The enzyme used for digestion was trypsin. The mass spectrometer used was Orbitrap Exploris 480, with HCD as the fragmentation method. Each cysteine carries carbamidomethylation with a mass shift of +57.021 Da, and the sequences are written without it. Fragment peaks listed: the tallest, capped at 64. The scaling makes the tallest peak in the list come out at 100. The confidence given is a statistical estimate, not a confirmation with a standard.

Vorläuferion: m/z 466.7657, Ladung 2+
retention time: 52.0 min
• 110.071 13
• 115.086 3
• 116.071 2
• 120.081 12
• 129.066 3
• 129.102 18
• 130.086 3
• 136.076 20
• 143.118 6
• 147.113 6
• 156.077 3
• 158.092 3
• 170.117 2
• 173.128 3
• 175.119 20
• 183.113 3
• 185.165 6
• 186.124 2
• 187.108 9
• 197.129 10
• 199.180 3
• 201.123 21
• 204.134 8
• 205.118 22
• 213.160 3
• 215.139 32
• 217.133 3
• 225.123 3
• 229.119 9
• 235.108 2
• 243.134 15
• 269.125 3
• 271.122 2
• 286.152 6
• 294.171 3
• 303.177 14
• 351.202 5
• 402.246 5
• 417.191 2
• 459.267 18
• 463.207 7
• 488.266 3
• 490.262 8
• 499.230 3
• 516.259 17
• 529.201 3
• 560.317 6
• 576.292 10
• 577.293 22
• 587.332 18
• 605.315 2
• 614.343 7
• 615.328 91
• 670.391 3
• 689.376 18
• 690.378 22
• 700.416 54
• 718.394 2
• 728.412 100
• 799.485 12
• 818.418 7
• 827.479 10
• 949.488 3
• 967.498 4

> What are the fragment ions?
[(205.118, "y2 +VS"), (417.191, "b3 +MRE"), (516.259, "b4 +V"), (615.328, "b5 +V"), (728.412, "b6 +I"), (827.479, "b7 +V"), (187.108, "y2-H2O"), (271.122, "b2-NH3"), (499.230, "b4-NH3"), (488.266, "a4"), (587.332, "a5"), (700.416, "a6"), (799.485, "a7")]

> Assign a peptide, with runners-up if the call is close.
MREVVIVS
Certainty: 98%
Other candidates: nothing close

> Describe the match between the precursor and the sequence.
By calculation the m/z is 466.7653, which means an error of +0.8 ppm.

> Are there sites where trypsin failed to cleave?
1, namely after R2.

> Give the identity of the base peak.
That peak, m/z 728.412, is b6: the first 6 residues (MREVVI), charge 1+.

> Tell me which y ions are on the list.
y2.